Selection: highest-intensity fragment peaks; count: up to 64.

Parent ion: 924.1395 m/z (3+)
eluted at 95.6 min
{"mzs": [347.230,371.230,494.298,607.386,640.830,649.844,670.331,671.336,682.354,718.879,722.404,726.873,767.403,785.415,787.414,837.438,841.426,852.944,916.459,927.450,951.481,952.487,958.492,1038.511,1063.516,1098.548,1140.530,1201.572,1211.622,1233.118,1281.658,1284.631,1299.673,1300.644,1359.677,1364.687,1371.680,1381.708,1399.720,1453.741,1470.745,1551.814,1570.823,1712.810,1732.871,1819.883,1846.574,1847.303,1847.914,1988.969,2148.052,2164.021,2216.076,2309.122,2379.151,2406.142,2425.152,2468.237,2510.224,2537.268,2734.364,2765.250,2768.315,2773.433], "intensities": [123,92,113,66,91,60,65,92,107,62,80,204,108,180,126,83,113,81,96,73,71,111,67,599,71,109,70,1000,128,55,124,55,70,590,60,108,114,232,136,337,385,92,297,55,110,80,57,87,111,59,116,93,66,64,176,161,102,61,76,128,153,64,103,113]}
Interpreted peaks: 347.230 [y3] | 371.230 [b3] | 494.298 [y4] | 607.386 [y5] | 640.830 [b11-H2O²⁺] | 649.844 [b11²⁺] | 722.404 [y6] | 726.873 [b13-H2O²⁺] | 785.415 [b14²⁺] | 837.438 [y7] | 951.481 [y8] | 952.487 [b8-NH3] | 958.492 [b17-H2O²⁺] | 1038.511 [y9] | 1098.548 [b9] | 1201.572 [y10] | 1211.622 [b10] | 1281.658 [b11-NH3] | 1300.644 [y11] | 1371.680 [y12] | 1381.708 [b12-H2O] | 1399.720 [b12] | 1453.741 [b13-NH3] | 1470.745 [b13] | 1551.814 [b14-H2O] | 1732.871 [b15] | 2164.021 [b19] | 2406.142 [b21-H2O] | 2537.268 [b22]
Proposed peptide: EKIPLQMEELSTAVYSNDDLFISK
Est. probability: 0.98
Alternative assignments: nothing close
Mods: none
Monoisotopic mass: 2769.3783 Da
Cleavages seen: 15 of 23
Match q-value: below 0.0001
Source protein: Reticulon-4 (RTN4, Q9NQC3)
Position in protein: 826-849
Species: Homo sapiens
Order not shown by the fragments: E1-I3, P4-E9, S23-K24

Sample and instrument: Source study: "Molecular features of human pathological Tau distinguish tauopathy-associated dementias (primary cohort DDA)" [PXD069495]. This sample is of Homo sapiens origin. The sample: material: cerebral cortex; clinical group: Alzheimer disease; extract: sarkosyl-insoluble fraction. Cleavage enzyme: trypsin. Measurements were performed with timsTOF Pro as the instrument.